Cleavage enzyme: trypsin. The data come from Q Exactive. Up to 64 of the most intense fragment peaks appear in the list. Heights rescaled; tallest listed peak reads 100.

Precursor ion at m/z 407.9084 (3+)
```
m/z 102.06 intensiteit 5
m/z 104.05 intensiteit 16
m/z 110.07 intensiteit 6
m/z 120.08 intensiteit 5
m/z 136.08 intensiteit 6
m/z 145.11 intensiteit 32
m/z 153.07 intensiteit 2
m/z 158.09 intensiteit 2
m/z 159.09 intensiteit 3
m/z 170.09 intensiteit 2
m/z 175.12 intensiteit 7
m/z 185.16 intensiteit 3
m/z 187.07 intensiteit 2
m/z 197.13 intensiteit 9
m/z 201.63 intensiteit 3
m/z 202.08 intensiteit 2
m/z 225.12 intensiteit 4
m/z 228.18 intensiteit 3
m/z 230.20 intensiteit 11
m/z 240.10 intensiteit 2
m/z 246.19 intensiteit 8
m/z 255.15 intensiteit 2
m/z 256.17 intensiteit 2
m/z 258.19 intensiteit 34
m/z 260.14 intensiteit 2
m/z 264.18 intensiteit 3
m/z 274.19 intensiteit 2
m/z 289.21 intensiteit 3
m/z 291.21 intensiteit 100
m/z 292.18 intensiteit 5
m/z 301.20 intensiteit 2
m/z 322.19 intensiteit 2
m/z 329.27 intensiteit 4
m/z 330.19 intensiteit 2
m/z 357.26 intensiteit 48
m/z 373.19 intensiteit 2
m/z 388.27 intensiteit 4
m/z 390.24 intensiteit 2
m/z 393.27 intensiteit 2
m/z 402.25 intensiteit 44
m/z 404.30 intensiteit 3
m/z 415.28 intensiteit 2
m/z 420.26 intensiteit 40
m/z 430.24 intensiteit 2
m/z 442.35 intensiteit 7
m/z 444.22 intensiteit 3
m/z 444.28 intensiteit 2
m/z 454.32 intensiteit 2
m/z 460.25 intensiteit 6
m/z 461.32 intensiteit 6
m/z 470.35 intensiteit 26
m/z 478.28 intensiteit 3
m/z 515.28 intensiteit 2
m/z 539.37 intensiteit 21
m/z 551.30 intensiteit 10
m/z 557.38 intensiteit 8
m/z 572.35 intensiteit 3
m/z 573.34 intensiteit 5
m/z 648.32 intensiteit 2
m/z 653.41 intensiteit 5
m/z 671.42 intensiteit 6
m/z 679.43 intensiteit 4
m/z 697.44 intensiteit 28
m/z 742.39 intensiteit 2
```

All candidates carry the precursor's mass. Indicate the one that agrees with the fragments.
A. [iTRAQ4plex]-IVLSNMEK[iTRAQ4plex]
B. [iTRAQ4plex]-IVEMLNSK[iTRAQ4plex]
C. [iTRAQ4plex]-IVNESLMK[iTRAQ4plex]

Final answer: A, [iTRAQ4plex]-IVLSNMEK[iTRAQ4plex]. b and y ion matches: 8 for A, 3 for B and 3 for C.

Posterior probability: 99%
What each peak is:
immonium E 102.06
immonium M 104.05
tag ion 145.11
y2-H2O(2+) 201.63
int. SN 202.08
a1 230.20
b1 258.19
y1-NH3 274.19
y1 291.21
a2 329.27
b2 357.26
y2-H2O 402.25
y2 420.26
a3 442.35
b3 470.35
b4-H2O 539.37
y3 551.30
b4 557.38
y4-NH3 648.32
b5-H2O 653.41
b5 671.42